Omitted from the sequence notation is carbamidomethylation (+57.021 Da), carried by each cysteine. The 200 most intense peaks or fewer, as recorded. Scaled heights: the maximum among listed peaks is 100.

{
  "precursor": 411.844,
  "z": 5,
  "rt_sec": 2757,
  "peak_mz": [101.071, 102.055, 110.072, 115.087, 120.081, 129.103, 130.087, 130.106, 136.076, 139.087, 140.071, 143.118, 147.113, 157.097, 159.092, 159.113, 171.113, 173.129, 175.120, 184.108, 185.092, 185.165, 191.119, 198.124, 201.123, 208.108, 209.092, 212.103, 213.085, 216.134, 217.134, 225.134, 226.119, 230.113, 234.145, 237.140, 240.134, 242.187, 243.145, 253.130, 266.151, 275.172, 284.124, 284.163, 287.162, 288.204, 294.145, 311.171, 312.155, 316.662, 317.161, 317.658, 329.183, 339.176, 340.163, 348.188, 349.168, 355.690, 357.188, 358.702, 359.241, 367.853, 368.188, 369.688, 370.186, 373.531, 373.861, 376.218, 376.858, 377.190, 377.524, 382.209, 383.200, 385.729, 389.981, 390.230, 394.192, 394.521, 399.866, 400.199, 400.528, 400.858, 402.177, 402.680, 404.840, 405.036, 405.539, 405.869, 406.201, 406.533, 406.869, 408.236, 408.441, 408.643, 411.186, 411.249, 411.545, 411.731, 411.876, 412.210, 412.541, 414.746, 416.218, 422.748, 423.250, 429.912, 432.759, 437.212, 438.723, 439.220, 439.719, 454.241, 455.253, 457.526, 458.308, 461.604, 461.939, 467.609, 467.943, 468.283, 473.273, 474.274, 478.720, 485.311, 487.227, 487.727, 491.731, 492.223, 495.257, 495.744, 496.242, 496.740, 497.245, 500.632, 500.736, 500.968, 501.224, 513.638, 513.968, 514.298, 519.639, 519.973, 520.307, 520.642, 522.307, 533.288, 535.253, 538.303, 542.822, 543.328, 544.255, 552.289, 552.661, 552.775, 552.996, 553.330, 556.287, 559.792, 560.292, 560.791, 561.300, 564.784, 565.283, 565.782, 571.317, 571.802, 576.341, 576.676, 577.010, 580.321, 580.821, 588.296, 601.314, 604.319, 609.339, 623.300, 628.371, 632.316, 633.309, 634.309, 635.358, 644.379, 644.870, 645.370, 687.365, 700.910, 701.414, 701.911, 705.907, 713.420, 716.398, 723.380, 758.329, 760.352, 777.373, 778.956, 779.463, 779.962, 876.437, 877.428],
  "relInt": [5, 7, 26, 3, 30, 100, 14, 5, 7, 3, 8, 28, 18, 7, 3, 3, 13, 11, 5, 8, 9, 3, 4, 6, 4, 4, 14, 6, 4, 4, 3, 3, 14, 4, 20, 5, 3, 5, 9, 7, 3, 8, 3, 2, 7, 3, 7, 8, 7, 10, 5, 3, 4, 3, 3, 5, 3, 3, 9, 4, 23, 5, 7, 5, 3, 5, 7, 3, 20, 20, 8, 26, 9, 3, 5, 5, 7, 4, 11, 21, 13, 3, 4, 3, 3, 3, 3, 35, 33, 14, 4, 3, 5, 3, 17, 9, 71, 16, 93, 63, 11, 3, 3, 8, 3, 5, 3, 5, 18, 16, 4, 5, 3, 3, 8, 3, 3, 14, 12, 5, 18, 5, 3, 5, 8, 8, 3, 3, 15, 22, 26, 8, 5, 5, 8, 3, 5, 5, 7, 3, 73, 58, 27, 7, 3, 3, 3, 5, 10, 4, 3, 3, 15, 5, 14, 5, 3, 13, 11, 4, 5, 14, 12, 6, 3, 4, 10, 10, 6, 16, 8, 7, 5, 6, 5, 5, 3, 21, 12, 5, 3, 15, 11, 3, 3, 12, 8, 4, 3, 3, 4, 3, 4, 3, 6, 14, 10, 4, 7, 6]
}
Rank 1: QTVAVGVIKSVEKKDPTGAK (firm, 99%)
Modified residues: none; Formula: C90H159N25O29; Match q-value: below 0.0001
Peak assignments: 147.11 y1, 275.17 y3, 376.22 y4, 473.27 y5, 237.14 y5^2, 588.30 y6, 716.40 y7, 358.70 y7^2, 422.75 y8^2, 580.32 y11^2, 429.91 y12^3, 700.91 y13^2, 467.61 y13^3, 500.63 y14^3, 778.96 y15^2, 519.64 y15^3, 552.66 y16^3, 576.34 y17^3, 230.11 b2, 329.18 b3, 129.10 y1-H2O, 130.09 y1-NH3, 201.12 y2-NH3, 571.32 y11-H2O^2, 571.80 y11-NH3^2, 635.36 y12-H2O^2, 212.10 b2-H2O, 213.09 b2-NH3, 311.17 b3-H2O, 312.16 b3-NH3, 382.21 b4-H2O, 538.30 b6-H2O, 101.07 a1, 408.24 parent-H2O^5, 408.44 parent-NH3^5, 485.31 int VEKK, 102.06 imm. E, 130.11 y1-H2O isotope, 408.64 parent-NH3^5 isotope, 423.25 y8^2 isotope, 467.94 y13^3 isotope, 474.27 y5 isotope, 500.97 y14^3 isotope, 519.97 y15^3 isotope, 520.31 y15^3 2nd isotope, 520.64 y15^3 3rd isotope, 553.00 y16^3 isotope, 553.33 y16^3 2nd isotope, 576.68 y17^3 isotope, 577.01 y17^3 2nd isotope, 580.82 y11^2 isotope, 701.41 y13^2 isotope, 701.91 y13^2 2nd isotope, 779.46 y15^2 isotope, 779.96 y15^2 2nd isotope
Probably co-isolated: NKNPFHFNSK, charge 3, m/z 411.54; its peaks: 234.15 y2, 243.15 b2, 348.19 y3, 357.19 b3, 454.24 b4, 495.26 y4, 601.31 b5, 632.32 y5, 876.44 y7

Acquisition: Recorded for this sample: material: tempeh; extract: SDS lysate, S-Trap tryptic peptides. Peptides were generated by digestion with trypsin. Fragmentation was carried out by HCD, with Orbitrap Exploris 480 as the instrument.